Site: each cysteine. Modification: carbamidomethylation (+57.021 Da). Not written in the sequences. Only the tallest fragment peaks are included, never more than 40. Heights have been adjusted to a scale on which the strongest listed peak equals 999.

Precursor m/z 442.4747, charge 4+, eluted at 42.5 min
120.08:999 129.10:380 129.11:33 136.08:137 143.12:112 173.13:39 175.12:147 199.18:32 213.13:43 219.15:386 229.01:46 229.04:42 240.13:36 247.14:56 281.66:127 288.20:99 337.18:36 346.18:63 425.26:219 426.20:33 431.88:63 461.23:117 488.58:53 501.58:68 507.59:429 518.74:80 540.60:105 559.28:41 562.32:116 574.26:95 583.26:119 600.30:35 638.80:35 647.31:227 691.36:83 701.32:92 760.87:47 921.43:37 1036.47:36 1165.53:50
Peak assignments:
ion	m/z
immonium F	120.08
immonium R	129.11
y1+	175.12
y3++	213.13
a2+	219.15
b2+	247.14
y4++	281.66
y2+	288.20
y5-H2O++	337.18
y5++	346.18
y3+	425.26
y10+++	431.88
y7++	461.23
y12+++	488.58
y13+++	507.59
y8++	518.74
y14+++	540.60
y4+	562.32
y9-H2O++	574.26
y9++	583.26
y10-NH3++	638.80
y10++	647.31
y5+	691.36
y13++	760.87
y8+	1036.47
y9+	1165.53
Ranking:
  FVGGIKEDTEEHHLR (very high)
Modifications: none | Chemical formula: C77H119N23O25 | Precursor mass error: -2.9 ppm | Specificity: one end was not made by the enzyme

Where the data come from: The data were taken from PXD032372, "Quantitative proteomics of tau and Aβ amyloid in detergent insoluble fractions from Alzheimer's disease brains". The origin of the sample is Homo sapiens. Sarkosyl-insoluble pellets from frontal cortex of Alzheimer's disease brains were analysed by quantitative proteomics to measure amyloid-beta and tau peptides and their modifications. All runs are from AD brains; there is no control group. Sample details: material: frontal cortex; clinical group: Alzheimer's disease. Digestion protease: trypsin. Fragmentation was carried out by HCD, with Orbitrap Eclipse as the instrument.